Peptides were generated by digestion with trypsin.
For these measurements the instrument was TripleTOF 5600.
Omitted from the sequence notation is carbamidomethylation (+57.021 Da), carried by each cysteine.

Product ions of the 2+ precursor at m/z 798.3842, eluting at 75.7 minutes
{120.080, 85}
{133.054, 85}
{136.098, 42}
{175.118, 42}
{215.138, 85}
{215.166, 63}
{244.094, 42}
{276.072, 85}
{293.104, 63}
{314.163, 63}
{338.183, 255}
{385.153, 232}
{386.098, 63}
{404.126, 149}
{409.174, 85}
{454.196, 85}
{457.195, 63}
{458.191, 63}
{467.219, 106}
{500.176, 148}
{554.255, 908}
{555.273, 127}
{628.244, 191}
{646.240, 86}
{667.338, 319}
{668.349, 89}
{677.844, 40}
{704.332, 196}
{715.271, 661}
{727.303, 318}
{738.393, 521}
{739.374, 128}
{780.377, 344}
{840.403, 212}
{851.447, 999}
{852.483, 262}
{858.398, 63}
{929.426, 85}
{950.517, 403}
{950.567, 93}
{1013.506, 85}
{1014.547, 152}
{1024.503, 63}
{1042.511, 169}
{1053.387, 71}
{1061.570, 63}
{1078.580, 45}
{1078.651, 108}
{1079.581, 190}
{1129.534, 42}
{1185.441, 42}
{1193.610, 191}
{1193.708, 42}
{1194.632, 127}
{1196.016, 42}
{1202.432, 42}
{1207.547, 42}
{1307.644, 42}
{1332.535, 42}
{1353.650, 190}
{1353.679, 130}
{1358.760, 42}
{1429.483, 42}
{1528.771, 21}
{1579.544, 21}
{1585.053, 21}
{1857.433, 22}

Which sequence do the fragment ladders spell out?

The precursor, m/z 798.3842 with charge state 2+, has neutral mass 1594.754 Da.

y-ion ladder, read starting at the C-terminus, from H2O plus a proton (19.018):
y1 175.118: +156.100 = R
y2 338.183: +163.065 = Y
y3 467.219: +129.036 = E
y4 554.255: +87.036 = S
y5 667.338: +113.083 = L/I
y7 851.447: +184.109 = a gap that could be A + L/I
y8 950.517: +99.070 = V
y9 1078.580: +128.063 = Q
y10 1193.610: +115.030 = D
y11 1353.650: +160.040 = C(+57.02)
From the last y ion up to MH+: 242.11 = a gap that could be E + L/I, or N + Q

The b series is read from the N-terminus and starts from a proton (1.007):
b? 646.240: +645.233 = a gap of unknown composition
b? 858.398: +212.158 = a gap that could be L/I + V
b? 929.426: +71.028 = A
b? 1042.511: +113.085 = L/I
b? 1129.534: +87.023 = S
What is left from the last b ion to MH+ less water: 448.22 = a gap of unknown composition

Given the precursor mass, the b ion at 858.398 and the y ion at 851.447 break bonds that are 113.08 apart: L/I

Result: <242.11>CDQVLALSEYR, incomplete where a mass is shown. Any L could be I.

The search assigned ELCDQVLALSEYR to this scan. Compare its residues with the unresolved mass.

EL accounts for the 242.11 gap (calc. 242.127).
Total: 1594.766 Da calculated, 1594.754 Da from the precursor.

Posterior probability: 90%
Fragment matches: 851.447 -> y7, 554.255 -> y4, 950.517 -> y8, 667.338 -> y5, 727.303 -> b6-H2O, 338.183 -> y2, 385.153 -> b3-H2O, 840.403 -> b7-H2O, 628.244 -> b5-H2O, 1193.610 -> y10, 1353.650 -> y11, 1042.511 -> b9, 500.176 -> b4-H2O, 467.219 -> y3, 646.240 -> b5, 215.138 -> a2, 929.426 -> b8, 858.398 -> b7, 1024.503 -> b9-H2O, 1061.570 -> y9-NH3, 1078.580 -> y9, 175.118 -> y1, 1129.534 -> b10